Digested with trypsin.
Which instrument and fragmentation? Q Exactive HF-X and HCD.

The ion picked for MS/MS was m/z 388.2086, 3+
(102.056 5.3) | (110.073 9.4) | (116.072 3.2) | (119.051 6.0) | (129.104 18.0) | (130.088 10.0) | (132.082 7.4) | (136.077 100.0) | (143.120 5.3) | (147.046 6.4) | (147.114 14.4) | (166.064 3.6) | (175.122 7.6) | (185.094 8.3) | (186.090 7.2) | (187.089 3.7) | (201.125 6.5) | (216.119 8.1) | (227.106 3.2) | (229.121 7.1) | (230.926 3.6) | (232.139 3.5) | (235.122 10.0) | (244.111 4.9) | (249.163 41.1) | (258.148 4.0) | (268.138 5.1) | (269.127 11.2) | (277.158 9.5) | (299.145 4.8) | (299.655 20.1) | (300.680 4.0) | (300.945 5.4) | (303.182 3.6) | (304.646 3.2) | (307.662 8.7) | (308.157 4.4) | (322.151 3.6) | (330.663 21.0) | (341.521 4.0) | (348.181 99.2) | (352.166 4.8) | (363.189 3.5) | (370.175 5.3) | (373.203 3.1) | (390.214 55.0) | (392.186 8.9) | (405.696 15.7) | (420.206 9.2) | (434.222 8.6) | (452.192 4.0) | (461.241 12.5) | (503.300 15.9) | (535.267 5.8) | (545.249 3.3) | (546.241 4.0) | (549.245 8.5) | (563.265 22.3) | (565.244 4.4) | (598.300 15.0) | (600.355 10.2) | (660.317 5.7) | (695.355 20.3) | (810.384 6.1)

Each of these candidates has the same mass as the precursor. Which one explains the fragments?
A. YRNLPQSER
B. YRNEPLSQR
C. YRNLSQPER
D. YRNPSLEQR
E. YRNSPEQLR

B fits best.

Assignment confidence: 0.99
Ions assigned:
102.056 → imm E
136.077 → imm Y
175.122 → y1
300.680 → y5²⁺
303.182 → y2
322.151 → b5-NH3²⁺
330.663 → b5²⁺
390.214 → y3
434.222 → b3
503.300 → y4
535.267 → a4
545.249 → b4-H2O
546.241 → b4-NH3
563.265 → b4
600.355 → y5
660.317 → b5